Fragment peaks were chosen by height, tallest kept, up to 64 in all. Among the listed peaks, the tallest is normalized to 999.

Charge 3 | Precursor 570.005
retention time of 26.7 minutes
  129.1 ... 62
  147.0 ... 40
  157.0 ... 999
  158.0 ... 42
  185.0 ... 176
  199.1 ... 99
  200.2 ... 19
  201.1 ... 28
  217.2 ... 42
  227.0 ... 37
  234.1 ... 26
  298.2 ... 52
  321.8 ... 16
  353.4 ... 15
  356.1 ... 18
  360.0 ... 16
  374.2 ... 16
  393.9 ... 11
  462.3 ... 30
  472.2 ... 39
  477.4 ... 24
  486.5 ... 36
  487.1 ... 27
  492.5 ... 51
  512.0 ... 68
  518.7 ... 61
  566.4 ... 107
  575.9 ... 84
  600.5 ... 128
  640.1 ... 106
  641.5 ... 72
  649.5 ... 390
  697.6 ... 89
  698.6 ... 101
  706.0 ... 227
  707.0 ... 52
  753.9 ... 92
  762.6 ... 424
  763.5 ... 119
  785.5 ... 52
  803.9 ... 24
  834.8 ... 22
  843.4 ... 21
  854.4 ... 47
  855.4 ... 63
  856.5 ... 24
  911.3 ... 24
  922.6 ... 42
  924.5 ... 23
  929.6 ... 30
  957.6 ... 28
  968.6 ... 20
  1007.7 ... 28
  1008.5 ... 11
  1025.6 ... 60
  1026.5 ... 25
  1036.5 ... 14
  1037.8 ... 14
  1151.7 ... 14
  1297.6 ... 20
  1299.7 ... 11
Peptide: AILIFNNHGKPRLSK (secure)
Monoisotopic mass: 1706.9944 Da; Share of listed intensity explained: 63%; Taxon: Mus musculus; Measured neutral mass: 1706.993 Da; Order not fixed by the main ion series: A1-I2, G9-K10, P11-L13
Identified fragments:
  129.1 ... 62 y1-H2O
  147.0 ... 40 y1
  157.0 ... 999 a2
  158.0 ... 42 unassigned
  185.0 ... 176 b2
  199.1 ... 99 unassigned
  200.2 ... 19 unassigned
  201.1 ... 28 unassigned
  217.2 ... 42 y2-NH3
  227.0 ... 37 unassigned
  234.1 ... 26 y2
  298.2 ... 52 b3
  321.8 ... 16 unassigned
  353.4 ... 15 unassigned
  356.1 ... 18 unassigned
  360.0 ... 16 unassigned
  374.2 ... 16 unassigned
  393.9 ... 11 unassigned
  462.3 ... 30 unassigned
  472.2 ... 39 unassigned
  477.4 ... 24 unassigned
  486.5 ... 36 unassigned
  487.1 ... 27 unassigned
  492.5 ... 51 unassigned
  512.0 ... 68 unassigned
  518.7 ... 61 y9^2+
  566.4 ... 107 unassigned
  575.9 ... 84 y10^2+
  600.5 ... 128 y5
  640.1 ... 106 unassigned
  641.5 ... 72 unassigned
  649.5 ... 390 y11^2+
  697.6 ... 89 unassigned
  698.6 ... 101 unassigned
  706.0 ... 227 y12^2+
  707.0 ... 52 unassigned
  753.9 ... 92 y13-H2O^2+ or y13-NH3^2+
  762.6 ... 424 y13^2+
  763.5 ... 119 unassigned
  785.5 ... 52 y7
  803.9 ... 24 unassigned
  834.8 ... 22 unassigned
  843.4 ... 21 unassigned
  854.4 ... 47 unassigned
  855.4 ... 63 unassigned
  856.5 ... 24 unassigned
  911.3 ... 24 unassigned
  922.6 ... 42 y8
  924.5 ... 23 unassigned
  929.6 ... 30 unassigned
  957.6 ... 28 unassigned
  968.6 ... 20 unassigned
  1007.7 ... 28 unassigned
  1008.5 ... 11 unassigned
  1025.6 ... 60 unassigned
  1026.5 ... 25 unassigned
  1036.5 ... 14 unassigned
  1037.8 ... 14 unassigned
  1151.7 ... 14 unassigned
  1297.6 ... 20 y11
  1299.7 ... 11 unassigned

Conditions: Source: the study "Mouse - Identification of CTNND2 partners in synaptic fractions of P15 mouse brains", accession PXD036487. Species of origin: Mus musculus. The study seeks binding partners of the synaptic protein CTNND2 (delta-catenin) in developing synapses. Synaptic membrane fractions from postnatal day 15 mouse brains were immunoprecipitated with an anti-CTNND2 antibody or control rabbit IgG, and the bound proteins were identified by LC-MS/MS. Conditions of this sample: strain: Swiss; material: brain synaptic membrane fraction; time: postnatal day 15. Proteins were cut into peptides with trypsin. Tandem mass spectra were obtained on Orbitrap Fusion by means of HCD fragmentation. Expect fragment mass errors of up to 0.5 m/z.